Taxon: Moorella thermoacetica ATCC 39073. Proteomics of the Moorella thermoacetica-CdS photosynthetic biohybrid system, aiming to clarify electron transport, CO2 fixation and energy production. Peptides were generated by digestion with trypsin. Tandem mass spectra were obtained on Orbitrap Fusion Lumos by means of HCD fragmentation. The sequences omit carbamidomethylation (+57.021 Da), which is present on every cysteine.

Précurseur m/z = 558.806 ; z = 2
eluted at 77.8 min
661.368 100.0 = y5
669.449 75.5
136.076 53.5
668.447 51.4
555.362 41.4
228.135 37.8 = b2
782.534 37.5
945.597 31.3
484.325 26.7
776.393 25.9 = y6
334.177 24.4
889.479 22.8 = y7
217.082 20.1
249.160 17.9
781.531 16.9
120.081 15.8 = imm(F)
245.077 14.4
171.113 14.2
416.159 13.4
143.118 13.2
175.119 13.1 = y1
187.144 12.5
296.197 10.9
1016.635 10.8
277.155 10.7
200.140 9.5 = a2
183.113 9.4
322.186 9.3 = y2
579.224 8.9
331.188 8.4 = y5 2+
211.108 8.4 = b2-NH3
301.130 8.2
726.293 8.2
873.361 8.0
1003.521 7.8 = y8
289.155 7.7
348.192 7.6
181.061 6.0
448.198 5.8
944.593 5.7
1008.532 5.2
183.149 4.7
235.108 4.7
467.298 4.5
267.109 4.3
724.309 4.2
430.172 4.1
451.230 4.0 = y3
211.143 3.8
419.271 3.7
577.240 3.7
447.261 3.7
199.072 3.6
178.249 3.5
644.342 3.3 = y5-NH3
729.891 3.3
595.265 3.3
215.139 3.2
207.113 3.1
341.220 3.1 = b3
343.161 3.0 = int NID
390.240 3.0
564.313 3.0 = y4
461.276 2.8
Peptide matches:
1. LNIDPIEFR: 99%
Formula: C51H81N13O15; Backbone bonds with an ion: 8 of 8; Species: Moorella thermoacetica; Precursor neutral mass: 1115.597 Da; Order not fixed by the main ion series: none
Likely also present: VAYLLAPIVR (2+), giving 171.113 is b2, 334.177 is b3, 447.261 is b4, 484.325 is y4, 555.362 is y5, 668.447 is y6, 781.531 is y7, 944.593 is y8